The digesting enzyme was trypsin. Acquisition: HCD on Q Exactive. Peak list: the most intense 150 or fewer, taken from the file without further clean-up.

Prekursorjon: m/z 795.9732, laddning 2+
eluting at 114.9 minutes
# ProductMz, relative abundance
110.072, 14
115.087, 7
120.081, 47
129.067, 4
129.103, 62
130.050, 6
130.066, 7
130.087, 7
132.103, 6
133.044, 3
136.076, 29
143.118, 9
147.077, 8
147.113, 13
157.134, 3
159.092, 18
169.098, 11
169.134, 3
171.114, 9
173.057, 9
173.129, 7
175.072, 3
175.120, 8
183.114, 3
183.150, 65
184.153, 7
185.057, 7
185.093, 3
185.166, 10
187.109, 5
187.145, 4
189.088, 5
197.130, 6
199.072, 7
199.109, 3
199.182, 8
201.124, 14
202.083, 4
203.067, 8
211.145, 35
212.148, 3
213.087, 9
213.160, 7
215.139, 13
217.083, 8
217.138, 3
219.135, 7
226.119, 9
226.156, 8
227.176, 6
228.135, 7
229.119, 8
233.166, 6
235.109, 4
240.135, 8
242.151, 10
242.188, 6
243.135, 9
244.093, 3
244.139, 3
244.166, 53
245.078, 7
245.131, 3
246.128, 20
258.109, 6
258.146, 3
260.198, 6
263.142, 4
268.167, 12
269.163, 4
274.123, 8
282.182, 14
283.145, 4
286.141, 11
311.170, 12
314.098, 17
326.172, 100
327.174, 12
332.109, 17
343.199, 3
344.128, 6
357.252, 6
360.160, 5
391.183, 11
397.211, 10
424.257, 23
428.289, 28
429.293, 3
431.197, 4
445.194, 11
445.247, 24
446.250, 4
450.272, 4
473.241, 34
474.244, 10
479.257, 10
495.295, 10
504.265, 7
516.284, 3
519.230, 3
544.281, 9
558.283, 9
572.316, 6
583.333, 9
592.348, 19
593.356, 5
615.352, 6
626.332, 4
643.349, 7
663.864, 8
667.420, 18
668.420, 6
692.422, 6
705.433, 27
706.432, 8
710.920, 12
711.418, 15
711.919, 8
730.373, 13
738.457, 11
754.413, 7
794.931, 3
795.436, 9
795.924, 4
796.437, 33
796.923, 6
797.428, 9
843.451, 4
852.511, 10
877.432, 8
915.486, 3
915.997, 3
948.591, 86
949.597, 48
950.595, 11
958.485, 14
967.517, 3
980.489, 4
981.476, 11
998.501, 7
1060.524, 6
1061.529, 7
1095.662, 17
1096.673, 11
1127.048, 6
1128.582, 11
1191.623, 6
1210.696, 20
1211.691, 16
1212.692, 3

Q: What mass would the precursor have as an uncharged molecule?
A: 1589.932 Da, found by subtracting 1.00728 from the m/z and multiplying the difference by 2.

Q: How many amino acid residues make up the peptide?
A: A total of 16 residues.

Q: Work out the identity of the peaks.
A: y1+ 147.113, y2+ 244.166, y3+ 357.252, y4+ 428.289, y7+ 667.420, y8+ 738.457, y10+ 948.591, y11+ 1095.662, y12+ 1210.696, y14++ 710.920, b2+ 171.114, b3+ 268.167, b6+ 643.349, y1-H2O+ 129.103, y1-NH3+ 130.087, y2-H2O+ 226.156, a2+ 143.118, a6+ 615.352, APA internal 240.135, API internal 282.182, PID internal 326.172, DFP internal 360.160, APID internal 397.211, PAAAI internal 424.257, PIAPA internal 450.272, PIDF internal 473.241, immonium F 120.081, PID internal iso1 327.174, y4+ iso1 429.293, PIDF internal iso1 474.244, y7+ iso1 668.420, y14++ iso1 711.418, y14++ iso2 711.919, y10+ iso1 949.597, y10+ iso2 950.595, y11+ iso1 1096.673, y12+ iso1 1211.691, y12+ iso2 1212.692

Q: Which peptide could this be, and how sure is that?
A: VAPIDFPIAPAAAIPK
Assignment confidence: confident
Lower-ranked matches: none

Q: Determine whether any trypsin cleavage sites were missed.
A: None were missed.

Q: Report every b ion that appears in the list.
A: b2, b3 and b6.